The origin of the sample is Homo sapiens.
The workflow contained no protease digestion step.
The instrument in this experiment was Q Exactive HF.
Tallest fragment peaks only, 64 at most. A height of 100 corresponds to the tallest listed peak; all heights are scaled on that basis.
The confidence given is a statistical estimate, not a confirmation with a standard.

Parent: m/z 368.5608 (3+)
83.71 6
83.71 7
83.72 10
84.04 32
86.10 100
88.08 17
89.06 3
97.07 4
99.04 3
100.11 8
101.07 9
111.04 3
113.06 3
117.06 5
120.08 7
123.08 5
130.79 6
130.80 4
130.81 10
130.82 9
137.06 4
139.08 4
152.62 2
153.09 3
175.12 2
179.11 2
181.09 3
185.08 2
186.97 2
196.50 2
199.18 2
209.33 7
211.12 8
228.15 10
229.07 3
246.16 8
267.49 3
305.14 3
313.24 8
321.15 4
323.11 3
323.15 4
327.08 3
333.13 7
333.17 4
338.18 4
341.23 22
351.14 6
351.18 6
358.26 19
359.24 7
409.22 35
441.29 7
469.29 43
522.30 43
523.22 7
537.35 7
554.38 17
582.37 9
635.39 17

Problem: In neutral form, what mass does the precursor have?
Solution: It is 1102.661 Da, since (m/z − 1.00728) × 3 gives that value.

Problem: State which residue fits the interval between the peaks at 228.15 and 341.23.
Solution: A difference of 113.08 is observed; it matches leucine or isoleucine (L/I), residue mass 113.08.

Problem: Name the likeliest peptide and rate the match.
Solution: RALQIIARY
Est. probability: 99%

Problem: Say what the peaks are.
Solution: 84.04: imm Q-NH3, 86.10: imm L/I, 101.07: imm Q, 211.12: b2-NH3, 228.15: b2, 313.24: a3, 321.15: y2-NH3, 338.18: y2, 341.23: b3, 409.22: y3, 441.29: a4, 469.29: b4, 522.30: y4, 554.38: a5, 582.37: b5, 635.39: y5